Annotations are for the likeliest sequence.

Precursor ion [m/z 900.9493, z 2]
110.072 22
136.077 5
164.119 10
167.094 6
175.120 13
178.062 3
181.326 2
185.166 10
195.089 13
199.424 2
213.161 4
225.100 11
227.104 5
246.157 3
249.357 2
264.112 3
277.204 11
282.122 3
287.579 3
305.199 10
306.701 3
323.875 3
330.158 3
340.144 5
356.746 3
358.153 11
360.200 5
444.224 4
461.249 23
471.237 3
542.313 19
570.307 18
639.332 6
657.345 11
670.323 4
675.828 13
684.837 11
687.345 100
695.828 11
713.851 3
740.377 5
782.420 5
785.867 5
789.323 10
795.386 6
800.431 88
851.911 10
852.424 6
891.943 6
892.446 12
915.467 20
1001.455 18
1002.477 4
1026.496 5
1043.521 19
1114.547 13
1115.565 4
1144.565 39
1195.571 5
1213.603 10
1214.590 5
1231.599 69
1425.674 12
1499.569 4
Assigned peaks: 110.072: immonium H, 136.077: immonium Y, 167.094: int GH-CO, 175.120: y1, 185.166: a2, 195.089: int GH, 213.161: b2, 225.100: int HS, 227.104: int PE, 246.157: y2, 264.112: int GHS-H2O, 282.122: int GHS, 358.153: int YGH, 360.200: y3, 444.224: y4-NH3, 461.249: y4, 471.237: int LYGH, 542.313: a5, 570.307: b5, 639.332: b6-H2O, 657.345: b6, 670.323: y6-NH3, 675.828: y12-H2O^2, 684.837: y12^2, 687.345: y6, 740.377: b7-H2O, 782.420: y7-H2O, 785.867: y14-H2O^2, 800.431: y7, 891.943: parent-H2O^2, 892.446: parent-NH3^2, 915.467: y8, 1026.496: y9-NH3, 1043.521: y9, 1114.547: b10, 1144.565: y10, 1213.603: y11-H2O, 1231.599: y11, 1425.674: y13
Leading candidate: VLYGHSTQDLPETNAR - confident
Elemental formula: C77H121N23O27
Calculated mass: 1799.8802 Da
Mass error: +2.1 ppm
Cleavages seen: 13 of 15
Neutral mass: 1799.884 Da
Residues the ladder does not order: V1-L2, P11-E12

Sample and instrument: Biological source: Homo sapiens. Fragmentation mode: HCD.